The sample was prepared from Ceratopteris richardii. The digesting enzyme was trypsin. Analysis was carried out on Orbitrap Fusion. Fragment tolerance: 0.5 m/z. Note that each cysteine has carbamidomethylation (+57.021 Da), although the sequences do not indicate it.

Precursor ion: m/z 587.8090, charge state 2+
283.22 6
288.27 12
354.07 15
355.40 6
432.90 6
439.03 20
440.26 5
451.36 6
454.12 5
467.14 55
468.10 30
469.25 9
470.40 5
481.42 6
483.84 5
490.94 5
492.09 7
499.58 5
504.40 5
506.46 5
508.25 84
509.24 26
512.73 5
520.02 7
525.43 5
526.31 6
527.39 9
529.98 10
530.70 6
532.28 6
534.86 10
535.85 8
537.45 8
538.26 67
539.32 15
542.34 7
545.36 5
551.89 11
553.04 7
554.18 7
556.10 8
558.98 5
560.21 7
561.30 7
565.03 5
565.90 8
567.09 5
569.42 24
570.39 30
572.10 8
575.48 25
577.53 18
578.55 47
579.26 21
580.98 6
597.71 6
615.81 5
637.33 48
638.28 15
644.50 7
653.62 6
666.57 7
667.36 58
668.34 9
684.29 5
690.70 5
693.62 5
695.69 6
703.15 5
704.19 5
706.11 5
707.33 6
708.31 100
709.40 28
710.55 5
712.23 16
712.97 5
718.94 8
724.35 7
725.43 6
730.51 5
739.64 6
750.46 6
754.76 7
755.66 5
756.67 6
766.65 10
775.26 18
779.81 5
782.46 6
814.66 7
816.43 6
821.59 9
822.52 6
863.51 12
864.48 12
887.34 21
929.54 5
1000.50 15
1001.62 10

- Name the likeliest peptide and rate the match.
  - [-17.0265]-QELLAEGYLR (very strong, 99%)

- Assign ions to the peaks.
  288.27 y2, 354.07 b3, 451.36 y3, 467.14 b4, 508.25 y4, 509.24 y4 M+1, 538.26 b5, 539.32 b5 M+1, 578.55 p-18^2, 637.33 y5, 638.28 y5 M+1, 667.36 b6, 668.34 b6 M+1, 707.33 b7-17, 708.31 y6, 709.40 y6 M+1, 724.35 b7, 887.34 b8, 1000.50 b9, 1001.62 b9 M+1

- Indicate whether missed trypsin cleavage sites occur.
  No missed sites.